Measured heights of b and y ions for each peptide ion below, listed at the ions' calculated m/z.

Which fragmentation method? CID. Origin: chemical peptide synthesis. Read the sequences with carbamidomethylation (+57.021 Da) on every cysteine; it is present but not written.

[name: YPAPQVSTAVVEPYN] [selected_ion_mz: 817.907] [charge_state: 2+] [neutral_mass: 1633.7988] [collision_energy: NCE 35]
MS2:
(261.123,5) b2
(296.124,11) y2
(332.160,1) b3
(393.177,58) y3
(429.213,1) b4
(522.219,47) y4
(557.272,2) b5
(621.288,18) y5
(656.340,4) b6
(720.356,7) y6
(743.372,4) b7
(791.393,3) y7
(844.420,2) b8
(892.441,2) y8
(915.457,7) b9
(979.473,3) y9
(1014.525,31) b10
(1078.542,1) y10
(1113.594,97) b11
(1206.600,1) y11
(1242.636,100) b12
(1303.653,1) y12
(1339.689,1) b13
(1374.690,1) y13
(1502.753,1) b14
END

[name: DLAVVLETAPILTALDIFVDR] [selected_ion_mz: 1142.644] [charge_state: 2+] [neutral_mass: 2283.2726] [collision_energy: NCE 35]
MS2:
(389.214,2) y3
(399.224,1) b4
(498.292,5) b5
(536.283,10) y4
(581.827,1) y10++
(611.376,4) b6
(638.369,2) y11++
(649.367,3) y5
(722.414,2) y13++
(740.419,6) b7
(764.394,7) y6
(837.459,3) y15++
(841.467,8) b8
(877.478,7) y7
(912.504,11) b9
(943.535,1) y17++
(948.515,7) y8
(1009.556,3) b10
(1028.588,2) y19++
(1049.563,14) y9
(1122.641,10) b11
(1162.647,6) y10
(1235.725,2) b12
(1275.731,1) y11
(1336.772,2) b13
(1372.783,100) y12
(1407.809,3) b14
(1443.821,21) y13
(1520.893,3) b15
(1544.868,9) y14
(1635.920,2) b16
(1673.911,5) y15
(1749.004,6) b17
(1786.995,2) y16
(1886.063,1) y17
(1896.073,1) b18
(1985.132,1) y18
(1995.141,1) b19
END

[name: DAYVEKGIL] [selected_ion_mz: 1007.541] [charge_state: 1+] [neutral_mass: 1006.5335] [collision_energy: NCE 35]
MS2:
(302.207,1) y3
(350.135,8) b3
(430.302,7) y4
(449.203,8) b4
(559.345,6) y5
(578.246,15) b5
(658.413,3) y6
(706.341,6) b6
(763.362,26) b7
(821.477,3) y7
(876.446,100) b8
(892.514,10) y8
END

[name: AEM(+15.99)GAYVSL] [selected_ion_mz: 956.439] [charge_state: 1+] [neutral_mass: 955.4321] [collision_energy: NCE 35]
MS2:
(318.202,1) y3
(348.122,2) b3
(405.144,1) b4
(476.181,8) b5
(481.266,2) y4
(552.303,1) y5
(609.324,4) y6
(639.244,30) b6
(738.313,100) b7
(756.360,8) y7
(825.345,39) b8
(885.402,1) y8
END

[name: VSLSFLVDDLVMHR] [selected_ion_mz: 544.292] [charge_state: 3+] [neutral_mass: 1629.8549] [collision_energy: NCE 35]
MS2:
(175.119,1) y1
(187.108,7) b2
(222.113,1) y3++
(271.647,1) y4++
(300.192,1) b3
(312.178,1) y2
(328.189,1) y5++
(385.703,2) y6++
(387.224,2) b4
(443.216,5) y7++
(443.218,5) y3
(492.750,6) y8++
(534.292,1) b5
(549.292,2) y9++
(622.826,14) y10++
(647.376,1) b6
(655.371,1) y5
(666.342,36) y11++
(722.884,100) y12++
(746.445,1) b7
(766.401,48) y13++
(770.398,1) y6
(861.472,1) b8
(885.425,1) y7
(976.499,1) b9
(984.493,1) y8
(1089.583,1) b10
(1097.577,1) y9
(1188.651,1) b11
(1244.646,1) y10
END

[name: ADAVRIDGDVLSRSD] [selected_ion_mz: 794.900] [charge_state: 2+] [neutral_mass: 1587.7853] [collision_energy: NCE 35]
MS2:
(258.108,1) b3
(357.177,1) b4
(371.198,1) b7++
(377.178,1) y3
(396.198,1) y7++
(399.709,1) b8++
(457.222,1) b9++
(464.210,1) y4
(482.223,1) y9++
(506.757,1) b10++
(513.278,2) b5
(563.299,1) b11++
(577.294,1) y5
(606.815,1) b12++
(616.815,1) y11++
(626.362,1) b6
(666.349,1) y12++
(676.362,25) y6
(684.865,7) b13++
(701.868,100) y13++
(728.381,10) b14++
(741.389,23) b7
(759.381,1) y14++
(798.410,1) b8
(848.411,27) y8
(913.437,20) b9
(963.438,3) y9
(1012.506,2) b10
(1076.522,4) y10
(1125.590,3) b11
(1212.622,1) b12
(1232.623,1) y11
(1331.691,1) y12
END